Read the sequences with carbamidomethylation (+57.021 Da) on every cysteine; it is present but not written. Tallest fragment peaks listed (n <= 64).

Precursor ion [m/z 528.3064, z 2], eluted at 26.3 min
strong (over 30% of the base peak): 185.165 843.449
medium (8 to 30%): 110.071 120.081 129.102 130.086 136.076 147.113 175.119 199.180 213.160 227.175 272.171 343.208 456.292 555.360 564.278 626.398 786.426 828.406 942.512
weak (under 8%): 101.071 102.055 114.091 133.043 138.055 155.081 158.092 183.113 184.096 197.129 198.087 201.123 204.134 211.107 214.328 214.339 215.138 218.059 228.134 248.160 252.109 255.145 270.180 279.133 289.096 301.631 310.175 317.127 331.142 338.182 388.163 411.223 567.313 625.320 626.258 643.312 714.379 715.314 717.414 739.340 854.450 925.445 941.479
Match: IVGCAVLAPR, probability 0.99
Molecular formula: C46H82N14O12S
Calculated monoisotopic mass: 1054.5957 Da
Cleavages seen: 9 of 9
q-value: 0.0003
Neutral mass: 1054.598 Da
Order not fixed by the main ion series: none
Matched peaks: 133.043 imm. C(cam); 158.092 y1-17; 175.119 y1; 185.165 a2; 213.160 b2; 218.059 internal-GC; 255.145 y2-17; 270.180 b3; 272.171 y2; 289.096 internal-GCA; 317.127 internal-VGC; 331.142 internal-CAV; 343.208 y3; 388.163 internal-VGCA; 456.292 y4; 555.360 y5; 626.398 y6; 786.426 y7; 843.449 y8; 942.512 y9

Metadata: The biological material was derived from Xenopus laevis. Experimental condition: material: calvaria bone (frontoparietal); time: stage NF60 (metamorphic tadpole). Protease used: trypsin. Measured on Q Exactive HF-X (HCD).